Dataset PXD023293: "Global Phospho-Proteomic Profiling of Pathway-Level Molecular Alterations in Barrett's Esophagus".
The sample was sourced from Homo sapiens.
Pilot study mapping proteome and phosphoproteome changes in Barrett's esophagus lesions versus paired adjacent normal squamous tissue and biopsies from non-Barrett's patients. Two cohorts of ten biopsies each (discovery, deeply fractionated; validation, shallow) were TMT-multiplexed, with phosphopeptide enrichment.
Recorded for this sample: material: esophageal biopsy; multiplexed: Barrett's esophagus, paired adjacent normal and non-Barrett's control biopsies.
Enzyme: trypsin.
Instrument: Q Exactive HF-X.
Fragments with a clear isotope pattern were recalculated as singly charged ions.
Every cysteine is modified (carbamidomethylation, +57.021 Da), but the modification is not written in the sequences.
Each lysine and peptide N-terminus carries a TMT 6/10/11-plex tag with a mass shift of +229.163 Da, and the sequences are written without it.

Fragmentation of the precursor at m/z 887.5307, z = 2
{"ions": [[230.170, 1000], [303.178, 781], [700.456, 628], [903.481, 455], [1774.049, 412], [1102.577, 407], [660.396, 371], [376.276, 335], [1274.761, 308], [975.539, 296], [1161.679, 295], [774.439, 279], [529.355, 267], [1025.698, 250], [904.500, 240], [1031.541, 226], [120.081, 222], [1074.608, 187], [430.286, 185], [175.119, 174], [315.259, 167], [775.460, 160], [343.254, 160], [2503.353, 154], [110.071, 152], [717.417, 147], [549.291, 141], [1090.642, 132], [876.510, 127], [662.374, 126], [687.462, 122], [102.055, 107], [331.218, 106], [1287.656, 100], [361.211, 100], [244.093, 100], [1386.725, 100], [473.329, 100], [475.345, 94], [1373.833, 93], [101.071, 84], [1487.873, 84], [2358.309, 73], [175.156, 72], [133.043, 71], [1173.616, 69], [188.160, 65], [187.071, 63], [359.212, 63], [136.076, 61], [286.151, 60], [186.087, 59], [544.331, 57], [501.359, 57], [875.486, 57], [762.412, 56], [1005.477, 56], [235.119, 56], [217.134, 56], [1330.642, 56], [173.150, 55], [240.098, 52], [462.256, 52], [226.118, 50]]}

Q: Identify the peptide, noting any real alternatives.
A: MTSILEAVPQVK (confident)

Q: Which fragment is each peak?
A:
mz,ion
101.071,imm Q
102.055,imm E
230.170,tag ion
361.211,b(1)
376.276,y(1)
462.256,b(2)
475.345,y(2)
549.291,b(3)
662.374,b(4)
700.456,y(4)
775.460,b(5)
876.510,a(6)
904.500,b(6)
975.539,b(7)
1074.608,b(8)
1774.049,parent

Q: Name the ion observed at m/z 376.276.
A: The ion y(1) accounts for m/z 376.276: the last residue (K), charge 1+.

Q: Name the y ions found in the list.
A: y1, y2 and y4.